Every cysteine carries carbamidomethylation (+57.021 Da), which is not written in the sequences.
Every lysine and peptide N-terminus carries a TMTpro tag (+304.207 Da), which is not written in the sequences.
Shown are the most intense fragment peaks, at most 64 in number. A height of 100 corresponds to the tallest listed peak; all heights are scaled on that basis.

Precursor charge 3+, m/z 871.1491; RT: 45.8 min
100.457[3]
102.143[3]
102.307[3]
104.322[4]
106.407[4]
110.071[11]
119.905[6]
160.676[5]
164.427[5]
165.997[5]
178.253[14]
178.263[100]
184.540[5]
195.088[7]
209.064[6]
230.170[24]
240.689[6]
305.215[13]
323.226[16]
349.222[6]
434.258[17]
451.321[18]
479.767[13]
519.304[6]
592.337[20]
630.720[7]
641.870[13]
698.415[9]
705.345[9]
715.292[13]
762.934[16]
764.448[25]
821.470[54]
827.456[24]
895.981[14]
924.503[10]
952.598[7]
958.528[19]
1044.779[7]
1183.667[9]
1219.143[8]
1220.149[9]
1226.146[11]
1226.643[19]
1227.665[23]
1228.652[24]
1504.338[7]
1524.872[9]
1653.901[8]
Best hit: EMAKDVIEEHGPSEK
Confidence in the match: 99%
PTMs: only the fixed ones | Chemical formula: C95[13C]21H190N22[15N]6O36S | Calculated monoisotopic mass: 2610.4145 Da | Share of listed intensity explained: 46% | Precursor neutral mass: 2610.425 Da
Labelled peaks:
* 110.07 = immonium H
* 195.09 = HG internal
* 305.22 = whole tag
* 434.26 = b1
* 451.32 = y1
* 479.77 = y6(2+)
* 592.34 = b5(2+)
* 641.87 = b6(2+)
* 698.42 = b7(2+)
* 762.93 = b8(2+)
* 764.45 = y4
* 821.47 = y5
* 827.46 = b9(2+)
* 895.98 = b10(2+)
* 924.50 = b11(2+)
* 958.53 = y6
* 1183.67 = b5
* 1524.87 = b8
* 1653.90 = b9

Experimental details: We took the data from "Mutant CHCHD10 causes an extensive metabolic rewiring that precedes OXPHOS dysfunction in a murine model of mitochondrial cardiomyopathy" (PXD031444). Taxonomy: Mus musculus. Conditions of this sample: material: heart. Proteins were proteolysed with trypsin. Instrument = Orbitrap Fusion Lumos; fragmentation = HCD.